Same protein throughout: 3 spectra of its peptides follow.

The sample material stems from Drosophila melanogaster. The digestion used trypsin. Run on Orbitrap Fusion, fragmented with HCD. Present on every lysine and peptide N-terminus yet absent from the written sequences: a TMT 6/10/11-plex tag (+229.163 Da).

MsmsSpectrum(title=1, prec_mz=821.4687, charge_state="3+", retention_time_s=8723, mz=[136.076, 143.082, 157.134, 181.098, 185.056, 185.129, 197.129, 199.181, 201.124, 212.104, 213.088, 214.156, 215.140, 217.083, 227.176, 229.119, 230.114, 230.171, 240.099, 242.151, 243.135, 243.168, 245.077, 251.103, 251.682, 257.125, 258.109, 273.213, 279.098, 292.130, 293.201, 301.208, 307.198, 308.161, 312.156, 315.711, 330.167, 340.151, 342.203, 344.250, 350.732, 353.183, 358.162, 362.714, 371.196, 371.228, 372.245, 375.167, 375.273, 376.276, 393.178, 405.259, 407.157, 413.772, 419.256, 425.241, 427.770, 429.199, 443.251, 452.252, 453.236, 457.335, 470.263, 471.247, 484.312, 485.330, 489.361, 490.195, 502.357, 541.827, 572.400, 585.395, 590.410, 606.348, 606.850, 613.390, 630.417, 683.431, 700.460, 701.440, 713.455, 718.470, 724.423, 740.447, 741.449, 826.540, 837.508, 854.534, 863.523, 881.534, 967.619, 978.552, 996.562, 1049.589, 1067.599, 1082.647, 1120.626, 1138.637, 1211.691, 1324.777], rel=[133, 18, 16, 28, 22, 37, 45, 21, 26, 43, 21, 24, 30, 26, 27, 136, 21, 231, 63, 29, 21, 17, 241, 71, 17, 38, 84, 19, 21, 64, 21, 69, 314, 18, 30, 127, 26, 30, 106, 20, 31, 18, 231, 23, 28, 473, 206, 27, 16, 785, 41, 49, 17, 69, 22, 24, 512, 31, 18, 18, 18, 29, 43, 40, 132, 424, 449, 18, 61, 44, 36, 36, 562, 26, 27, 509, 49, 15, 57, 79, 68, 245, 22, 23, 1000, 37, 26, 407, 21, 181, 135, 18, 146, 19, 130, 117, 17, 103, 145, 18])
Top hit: AALQQILDEIAADYQTLK (confidence 99%)
Peak annotations: 376.276 -> y1 | 489.361 -> y2 | 590.410 -> y3 | 718.470 -> y4 | 881.534 -> y5 | 996.562 -> y6 | 1067.599 -> y7 | 1138.637 -> y8 | 301.208 -> b1 | 372.245 -> b2 | 485.330 -> b3 | 613.390 -> b4 | 741.449 -> b5 | 854.534 -> b6 | 967.619 -> b7 | 1082.647 -> b8 | 1211.691 -> b9 | 1324.777 -> b10 | 572.400 -> y3-H2O | 700.460 -> y4-H2O | 701.440 -> y4-NH3 | 350.732 -> y4-H2O++ | 863.523 -> y5-H2O | 978.552 -> y6-H2O | 1049.589 -> y7-H2O | 1120.626 -> y8-H2O | 724.423 -> b5-NH3 | 837.508 -> b6-NH3 | 273.213 -> a1 | 344.250 -> a2 | 457.335 -> a3 | 585.395 -> a4 | 713.455 -> a5 | 826.540 -> a6 | 143.082 -> int. AA | 157.134 -> int. AL-CO | 185.129 -> int. AL | 197.129 -> int. TL-H2O | 199.181 -> int. IL-CO | 201.124 -> int. LD-CO | 212.104 -> int. QT-H2O | 214.156 -> int. LQ-CO | 215.140 -> int. TL | 217.083 -> int. DE-CO | 227.176 -> int. IL | 229.119 -> int. LD | 230.114 -> int. QT | 242.151 -> int. LQ | 243.135 -> int. EI | 245.077 -> int. DE | 251.103 -> int. DY-CO | 257.125 -> int. QQ | 258.109 -> int. AAD | 279.098 -> int. DY | 292.130 -> int. YQ | 340.151 -> int. LDE-H2O | 342.203 -> int. ILD | 358.162 -> int. LDE | 371.196 -> int. IAAD | 375.167 -> int. YQT-H2O | 393.178 -> int. YQT | 407.157 -> int. DYQ | 429.199 -> int. DEIA | 470.263 -> int. QILD | 471.247 -> int. ILDE | 136.076 -> immonium Y | 230.171 -> intact tag

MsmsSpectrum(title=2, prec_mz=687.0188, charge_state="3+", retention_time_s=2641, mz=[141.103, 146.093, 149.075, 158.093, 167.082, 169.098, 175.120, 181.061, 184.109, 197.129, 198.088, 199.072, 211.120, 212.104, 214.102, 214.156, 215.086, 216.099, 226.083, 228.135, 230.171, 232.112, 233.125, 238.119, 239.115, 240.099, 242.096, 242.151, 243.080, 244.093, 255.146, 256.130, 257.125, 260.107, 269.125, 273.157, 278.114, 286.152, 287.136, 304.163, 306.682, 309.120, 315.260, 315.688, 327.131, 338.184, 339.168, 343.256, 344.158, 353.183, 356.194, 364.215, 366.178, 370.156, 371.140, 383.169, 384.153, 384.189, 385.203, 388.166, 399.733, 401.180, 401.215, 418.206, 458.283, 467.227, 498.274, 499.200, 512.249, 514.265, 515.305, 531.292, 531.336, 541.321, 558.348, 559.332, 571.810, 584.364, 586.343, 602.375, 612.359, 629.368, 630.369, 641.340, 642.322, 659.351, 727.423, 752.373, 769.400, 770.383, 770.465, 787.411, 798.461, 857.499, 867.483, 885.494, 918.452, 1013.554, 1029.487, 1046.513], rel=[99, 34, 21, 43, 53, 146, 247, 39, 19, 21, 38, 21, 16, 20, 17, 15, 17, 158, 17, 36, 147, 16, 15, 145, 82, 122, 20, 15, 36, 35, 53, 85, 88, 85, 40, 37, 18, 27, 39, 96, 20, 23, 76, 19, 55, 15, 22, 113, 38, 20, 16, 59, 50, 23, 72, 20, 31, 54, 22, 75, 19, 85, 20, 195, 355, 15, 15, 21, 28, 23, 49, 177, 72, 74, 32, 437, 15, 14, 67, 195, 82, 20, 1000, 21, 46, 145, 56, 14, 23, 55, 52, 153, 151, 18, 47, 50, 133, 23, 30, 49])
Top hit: IDTAPASQQMQQLNER (confidence 99%)
Peak annotations: 175.120 -> y1 | 304.163 -> y2 | 418.206 -> y3 | 531.292 -> y4 | 659.351 -> y5 | 787.411 -> y6 | 918.452 -> y7 | 1046.513 -> y8 | 343.256 -> b1 | 458.283 -> b2 | 559.332 -> b3 | 630.369 -> b4 | 727.423 -> b5 | 798.461 -> b6 | 885.494 -> b7 | 1013.554 -> b8 | 158.093 -> y1-NH3 | 286.152 -> y2-H2O | 287.136 -> y2-NH3 | 401.180 -> y3-NH3 | 514.265 -> y4-NH3 | 641.340 -> y5-H2O | 642.322 -> y5-NH3 | 769.400 -> y6-H2O | 770.383 -> y6-NH3 | 385.203 -> y6-H2O++ | 1029.487 -> y8-NH3 | 541.321 -> b3-H2O | 612.359 -> b4-H2O | 867.483 -> b7-H2O | 315.260 -> a1 | 531.336 -> a3 | 602.375 -> a4 | 770.465 -> a6 | 857.499 -> a7 | 141.103 -> int. AP-CO | 169.098 -> int. AP | 198.088 -> int. SQ-H2O | 214.156 -> int. QL-CO | 216.099 -> int. SQ | 226.083 -> int. NE-H2O | 228.135 -> int. LN | 232.112 -> int. QM-CO | 238.119 -> int. PAS-H2O | 242.151 -> int. QL | 244.093 -> int. NE | 256.130 -> int. PAS | 257.125 -> int. QQ | 260.107 -> int. QM | 344.158 -> int. SQQ | 356.194 -> int. QLN | 384.189 -> int. PASQ | 388.166 -> int. QQM | 512.249 -> int. PASQQ | 230.171 -> intact tag

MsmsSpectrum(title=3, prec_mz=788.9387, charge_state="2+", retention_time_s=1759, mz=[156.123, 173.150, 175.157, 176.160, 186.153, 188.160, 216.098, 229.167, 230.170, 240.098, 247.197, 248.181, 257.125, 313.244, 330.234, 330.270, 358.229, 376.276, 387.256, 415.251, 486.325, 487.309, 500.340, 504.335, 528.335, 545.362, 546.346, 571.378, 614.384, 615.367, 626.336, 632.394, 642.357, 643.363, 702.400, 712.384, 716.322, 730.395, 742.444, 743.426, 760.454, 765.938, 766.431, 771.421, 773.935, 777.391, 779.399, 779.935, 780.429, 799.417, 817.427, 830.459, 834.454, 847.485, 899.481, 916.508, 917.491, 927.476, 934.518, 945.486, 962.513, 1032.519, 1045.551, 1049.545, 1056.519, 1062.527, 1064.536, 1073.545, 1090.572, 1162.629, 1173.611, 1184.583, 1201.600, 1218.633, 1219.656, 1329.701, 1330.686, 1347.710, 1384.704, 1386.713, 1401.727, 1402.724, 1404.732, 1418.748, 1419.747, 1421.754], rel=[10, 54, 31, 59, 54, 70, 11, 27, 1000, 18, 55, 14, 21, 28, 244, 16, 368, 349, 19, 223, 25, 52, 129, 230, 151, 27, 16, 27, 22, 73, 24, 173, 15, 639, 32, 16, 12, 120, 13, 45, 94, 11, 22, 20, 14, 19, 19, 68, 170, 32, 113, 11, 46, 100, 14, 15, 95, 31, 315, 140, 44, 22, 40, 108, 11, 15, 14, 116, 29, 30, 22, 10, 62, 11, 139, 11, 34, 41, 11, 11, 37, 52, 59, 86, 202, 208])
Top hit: QGLDSSQQQK (confidence 99%)
Peak annotations: 376.276 -> y1 | 504.335 -> y2 | 632.394 -> y3 | 760.454 -> y4 | 847.485 -> y5 | 934.518 -> y6 | 1049.545 -> y7 | 1162.629 -> y8 | 1219.656 -> y9 | 358.229 -> b1 | 415.251 -> b2 | 528.335 -> b3 | 643.363 -> b4 | 730.395 -> b5 | 817.427 -> b6 | 945.486 -> b7 | 1073.545 -> b8 | 1201.600 -> b9 | 486.325 -> y2-H2O | 487.309 -> y2-NH3 | 614.384 -> y3-H2O | 615.367 -> y3-NH3 | 742.444 -> y4-H2O | 743.426 -> y4-NH3 | 830.459 -> y5-NH3 | 916.508 -> y6-H2O | 917.491 -> y6-NH3 | 1032.519 -> y7-NH3 | 626.336 -> b4-NH3 | 712.384 -> b5-H2O | 799.417 -> b6-H2O | 927.476 -> b7-H2O | 1056.519 -> b8-NH3 | 1184.583 -> b9-NH3 | 330.234 -> a1 | 387.256 -> a2 | 500.340 -> a3 | 702.400 -> a5 | 1045.551 -> a8 | 1173.611 -> a9 | 779.935 -> prec-H2O++ | 780.429 -> prec-NH3++ | 216.098 -> int. SQ | 257.125 -> int. QQ | 230.170 -> intact tag

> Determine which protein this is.
Muscle-specific protein 300 kDa (Msp300, M9MRD1).